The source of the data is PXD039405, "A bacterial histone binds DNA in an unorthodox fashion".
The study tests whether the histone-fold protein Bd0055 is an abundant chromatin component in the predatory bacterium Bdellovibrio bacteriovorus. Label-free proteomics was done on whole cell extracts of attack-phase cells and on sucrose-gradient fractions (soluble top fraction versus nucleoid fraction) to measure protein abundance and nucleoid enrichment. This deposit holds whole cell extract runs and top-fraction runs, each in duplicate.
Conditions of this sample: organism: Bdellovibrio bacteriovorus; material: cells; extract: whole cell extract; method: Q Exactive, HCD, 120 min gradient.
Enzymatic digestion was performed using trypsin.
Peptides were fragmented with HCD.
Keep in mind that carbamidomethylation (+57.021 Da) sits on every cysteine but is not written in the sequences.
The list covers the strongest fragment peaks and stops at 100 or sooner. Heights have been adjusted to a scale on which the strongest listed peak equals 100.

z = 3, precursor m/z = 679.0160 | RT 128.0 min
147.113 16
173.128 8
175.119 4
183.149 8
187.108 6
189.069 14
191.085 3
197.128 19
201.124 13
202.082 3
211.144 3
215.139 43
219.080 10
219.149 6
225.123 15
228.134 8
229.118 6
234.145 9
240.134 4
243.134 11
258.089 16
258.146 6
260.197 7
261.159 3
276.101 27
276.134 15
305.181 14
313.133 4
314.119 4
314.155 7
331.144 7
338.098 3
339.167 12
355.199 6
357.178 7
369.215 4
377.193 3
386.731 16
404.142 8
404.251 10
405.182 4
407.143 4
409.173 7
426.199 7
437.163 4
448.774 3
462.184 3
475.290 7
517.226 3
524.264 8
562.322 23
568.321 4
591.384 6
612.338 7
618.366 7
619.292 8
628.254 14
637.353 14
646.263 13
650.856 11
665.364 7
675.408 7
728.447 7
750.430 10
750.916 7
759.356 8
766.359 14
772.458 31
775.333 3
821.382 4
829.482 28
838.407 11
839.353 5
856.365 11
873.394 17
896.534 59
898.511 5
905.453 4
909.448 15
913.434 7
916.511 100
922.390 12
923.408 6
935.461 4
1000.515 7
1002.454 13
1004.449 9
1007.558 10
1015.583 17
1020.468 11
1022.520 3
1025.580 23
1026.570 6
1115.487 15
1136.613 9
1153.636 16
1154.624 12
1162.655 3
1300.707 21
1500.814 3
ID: ELNSSDLNFVSGPLSAVASK
Match confidence: secure, 99%
Modifications: none
Calculated monoisotopic mass: 2034.0269 Da
Share of listed intensity explained: 50%
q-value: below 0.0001
Source protein: UDP-3-O-acylglucosamine N-acyltransferase (lpxD, Q6MPA8)
Species: Bdellovibrio bacteriovorus
Annotated peaks: 147.11 y1 | 173.13 int. LS-CO | 183.15 int. PL-CO | 187.11 int. VS | 201.12 int. LS | 202.08 int. NS | 211.14 int. PL | 215.14 a2 | 225.12 b2-H2O | 228.13 int. LN | 229.12 int. DL | 234.15 y2 | 240.13 int. SAV-H2O | 243.13 b2 | 258.15 int. SAV | 305.18 y3 | 339.17 b3-H2O | 355.20 int. SGPL | 357.18 b3 | 369.22 int. PLSA | 386.73 y8++ | 404.14 int. NSSD | 404.25 y4 | 426.20 b4-H2O | 475.29 y5 | 562.32 y6 | 628.25 b6-H2O | 646.26 b6 | 675.41 y7 | 759.36 b7 | 772.46 y8 | 829.48 y9 | 856.37 b8-NH3 | 873.39 b8 | 898.51 y10-H2O | 916.51 y10 | 1002.45 b9-H2O | 1015.58 y11 | 1020.47 b9 | 1162.66 y12